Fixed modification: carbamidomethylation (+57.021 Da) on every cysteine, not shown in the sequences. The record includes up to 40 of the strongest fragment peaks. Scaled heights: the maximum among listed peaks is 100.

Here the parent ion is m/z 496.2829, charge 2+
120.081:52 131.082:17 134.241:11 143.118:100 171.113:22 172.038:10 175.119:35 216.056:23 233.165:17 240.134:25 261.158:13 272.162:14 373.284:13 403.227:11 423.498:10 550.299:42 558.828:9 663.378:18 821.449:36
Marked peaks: 143.118 -> a2+, 120.081 -> immonium F, 550.299 -> y4+, 821.449 -> y7+, 175.119 -> y1+, 240.134 -> b3-H2O+, 171.113 -> b2+, 663.378 -> y5+, 233.165 -> int(IF-CO), 272.162 -> int(ISA), 261.158 -> int(IF), 403.227 -> y3+
Best match: GISAIFLDR, probability 0.99
Theoretical neutral mass: 990.5498 Da; Mass error: +1.4 ppm; Cleavages seen: 5 of 8; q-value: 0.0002; Protein: D,D-heptose 1,7-bisphosphate phosphatase (gmhB, B4F243); Order not shown by the fragments: G1-I2, S3-A4, L7-D8

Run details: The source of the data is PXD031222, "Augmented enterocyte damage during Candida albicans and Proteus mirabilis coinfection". Organisms in this study: Candida albicans and Proteus mirabilis HI4320. Recorded for this sample: strain: HI4320; medium: KBM cell culture medium; treatment: none (unconditioned medium); time: 5 h. The digestion used trypsin. Acquired on Q Exactive HF.